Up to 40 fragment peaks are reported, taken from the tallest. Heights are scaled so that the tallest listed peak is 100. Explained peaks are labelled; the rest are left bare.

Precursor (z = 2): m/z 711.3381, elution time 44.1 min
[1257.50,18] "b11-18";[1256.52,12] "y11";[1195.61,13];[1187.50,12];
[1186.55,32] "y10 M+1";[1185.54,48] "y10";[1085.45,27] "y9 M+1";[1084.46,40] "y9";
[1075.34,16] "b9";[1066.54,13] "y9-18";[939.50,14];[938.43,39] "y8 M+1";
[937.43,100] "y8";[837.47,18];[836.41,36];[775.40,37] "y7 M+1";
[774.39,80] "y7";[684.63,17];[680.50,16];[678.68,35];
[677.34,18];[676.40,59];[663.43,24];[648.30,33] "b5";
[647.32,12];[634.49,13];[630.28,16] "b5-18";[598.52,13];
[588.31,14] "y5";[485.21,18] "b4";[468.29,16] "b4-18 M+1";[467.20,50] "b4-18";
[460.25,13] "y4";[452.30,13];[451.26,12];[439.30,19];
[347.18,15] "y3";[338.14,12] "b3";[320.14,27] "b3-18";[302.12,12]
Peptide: [Formyl]-HATFYGEQLAEK
Confidence: 90%
Molecular formula: C64H92N16O21 | Monoisotopic mass: 1420.6623 Da | Error: -0.5 ppm | Cleavages seen: 8 of 11 | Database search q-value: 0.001 | Residues the ladder does not order: G6-E7, A10-K12

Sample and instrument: Sampled organism(s): Trypanosoma cruzi Dm28c. The sample: strain: Dm28c; treatment: pull-down bait TcSub2. Digested with trypsin. The experiment used LTQ Orbitrap XL ETD as its mass spectrometer. The fragment scans are low resolution (about ±0.5 m/z).